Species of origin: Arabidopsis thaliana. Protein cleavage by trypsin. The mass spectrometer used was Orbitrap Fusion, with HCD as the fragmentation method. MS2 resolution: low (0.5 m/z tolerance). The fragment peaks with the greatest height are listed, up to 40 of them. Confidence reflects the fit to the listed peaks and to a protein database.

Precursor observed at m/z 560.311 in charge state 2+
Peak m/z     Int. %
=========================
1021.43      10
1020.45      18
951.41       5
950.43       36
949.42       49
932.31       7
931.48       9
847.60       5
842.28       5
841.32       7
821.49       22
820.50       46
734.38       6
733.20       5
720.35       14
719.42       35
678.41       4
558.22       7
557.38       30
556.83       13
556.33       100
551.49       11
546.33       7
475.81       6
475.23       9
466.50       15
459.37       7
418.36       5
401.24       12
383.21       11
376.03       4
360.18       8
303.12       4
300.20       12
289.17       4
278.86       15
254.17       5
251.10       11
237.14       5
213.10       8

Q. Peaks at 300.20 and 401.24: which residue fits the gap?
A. The gap equals 101.04 and corresponds to threonine (T), which has a residue mass of 101.05.

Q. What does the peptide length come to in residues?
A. It contains 10 residues.

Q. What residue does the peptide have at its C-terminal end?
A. Arginine, i.e. R.

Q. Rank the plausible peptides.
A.
- GLETYPGVKR [0.99]

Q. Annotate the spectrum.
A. 556.33 (y5); 949.42 (y8); 820.50 (y7); 950.43 (y8+i); 719.42 (y6); 821.49 (y7+i); 466.50 (y8-18^2); 278.86 (y5^2); 720.35 (y6+i); 401.24 (b4); 300.20 (b3); 551.49 (precursor-18^2); 383.21 (b4-18); 931.48 (y8-18); 475.23 (y8^2); 360.18 (y6^2); 459.37 (y4); 546.33 (b5-18); 932.31 (y8-18+i); 303.12 (y2)

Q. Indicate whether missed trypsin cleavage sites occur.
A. 1 (after K9).

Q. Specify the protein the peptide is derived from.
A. Adenosylhomocysteinase 1 (SAHH1, O23255), residues 359 to 368; the same sequence is also encoded elsewhere (other genes: 2).

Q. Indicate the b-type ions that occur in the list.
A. b3 and b4.

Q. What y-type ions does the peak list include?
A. y2, y4, y5, y6, y7 and y8.